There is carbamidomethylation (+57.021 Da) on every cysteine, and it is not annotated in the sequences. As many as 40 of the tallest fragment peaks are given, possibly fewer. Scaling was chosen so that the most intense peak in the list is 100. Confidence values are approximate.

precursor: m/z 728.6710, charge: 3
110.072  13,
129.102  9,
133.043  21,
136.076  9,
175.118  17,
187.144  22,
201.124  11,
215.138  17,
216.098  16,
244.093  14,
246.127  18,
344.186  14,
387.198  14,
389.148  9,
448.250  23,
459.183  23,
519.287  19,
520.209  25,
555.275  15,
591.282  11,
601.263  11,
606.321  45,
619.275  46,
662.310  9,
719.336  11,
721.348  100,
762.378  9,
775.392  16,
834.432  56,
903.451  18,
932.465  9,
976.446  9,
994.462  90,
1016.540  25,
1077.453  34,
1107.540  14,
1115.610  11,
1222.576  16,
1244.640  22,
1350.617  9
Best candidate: M[Oxidation]GSDLVSQQDICIDSASSVR
Assignment confidence: confident
Modifications: oxidation on M1
Elemental formula: C86H146N26O36S2
Calculated monoisotopic mass: 2182.9834 Da
Precursor mass error: +3.5 ppm
Matched intensity: 71%
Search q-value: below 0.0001
Protein: Caspase activity and apoptosis inhibitor 1 (CAAP1, Q9H8G2)
Location: 215-234
Protein's organism: Homo sapiens
Precursor neutral mass: 2182.991 Da
Ion assignments:
| m/z | ion |
|---|---|
| 175.12 | y1 |
| 448.25 | y4 |
| 519.29 | y5 |
| 606.32 | y6 |
| 721.35 | y7 |
| 834.43 | y8 |
| 994.46 | y9 |
| 1107.54 | y10 |
| 1222.58 | y11 |
| 1350.62 | y12 |
| 520.21 | b5 |
| 619.28 | b6 |
| 1077.45 | b10 |
| 976.45 | y9-H2O |
| 555.28 | b6-CH4SO |
| 601.26 | b6-H2O |
| 591.28 | a6 |
| 216.10 | int. SQ |
| 244.09 | int. QD |
| 389.15 | int. DIC |
| 459.18 | int. SQQD |
| 133.04 | immonium C(cam) |

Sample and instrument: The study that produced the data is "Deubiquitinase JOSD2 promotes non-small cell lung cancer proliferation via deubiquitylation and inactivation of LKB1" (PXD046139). Material from Homo sapiens was analysed. The sample: material: cell lysate affinity pull-down. Proteolytic enzyme: trypsin. The instrument in this experiment was Q Exactive Plus; ions were fragmented by HCD.